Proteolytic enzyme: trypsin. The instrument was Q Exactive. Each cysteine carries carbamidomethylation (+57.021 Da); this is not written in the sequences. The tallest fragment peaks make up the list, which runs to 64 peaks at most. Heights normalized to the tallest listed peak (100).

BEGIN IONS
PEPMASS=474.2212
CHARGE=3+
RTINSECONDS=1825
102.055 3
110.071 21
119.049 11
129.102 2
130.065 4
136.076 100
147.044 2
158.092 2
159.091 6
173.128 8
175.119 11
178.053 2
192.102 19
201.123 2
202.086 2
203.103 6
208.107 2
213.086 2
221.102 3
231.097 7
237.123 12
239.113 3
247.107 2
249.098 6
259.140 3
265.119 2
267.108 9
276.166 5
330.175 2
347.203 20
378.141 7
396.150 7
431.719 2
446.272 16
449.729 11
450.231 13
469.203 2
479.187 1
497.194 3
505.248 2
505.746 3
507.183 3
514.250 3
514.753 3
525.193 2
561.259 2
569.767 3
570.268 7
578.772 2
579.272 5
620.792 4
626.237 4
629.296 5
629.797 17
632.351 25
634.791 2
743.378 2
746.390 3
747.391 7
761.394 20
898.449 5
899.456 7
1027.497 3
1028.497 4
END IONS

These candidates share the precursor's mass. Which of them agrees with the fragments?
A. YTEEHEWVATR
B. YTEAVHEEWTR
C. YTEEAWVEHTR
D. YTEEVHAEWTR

The answer is YTEEHEWVATR, option A. Match counts for b and y ions: 13 for A, 7 for B, 9 for C and 9 for D.

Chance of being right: 0.99
Matched peaks:
| m/z | ion |
|---|---|
| 102.055 | imm. E |
| 110.071 | imm. H |
| 136.076 | imm. Y |
| 158.092 | y1-17 |
| 159.091 | imm. W |
| 175.119 | y1 |
| 203.103 | int TE-28 |
| 213.086 | int TE-18 |
| 231.097 | int TE |
| 237.123 | a2 |
| 239.113 | int EH-28 |
| 247.107 | b2-18 |
| 249.098 | int EH-18 |
| 259.140 | y2-17 |
| 265.119 | b2 |
| 267.108 | int EH |
| 276.166 | y2 |
| 330.175 | y3-17 |
| 347.203 | y3 |
| 378.141 | int EEH-18 |
| 396.150 | int EEH |
| 446.272 | y4 |
| 449.729 | y7(2+) |
| 479.187 | b7-18(2+) |
| 505.248 | y8-18(2+) |
| 514.250 | y8(2+) |
| 514.753 | y8(2+) iso1 |
| 525.193 | int EEHE |
| 569.767 | y9-18(2+) |
| 578.772 | y9(2+) |
| 629.296 | y10(2+) |
| 632.351 | y5 |
| 743.378 | y6-18 |
| 761.394 | y6 |
| 898.449 | y7 |
| 1027.497 | y8 |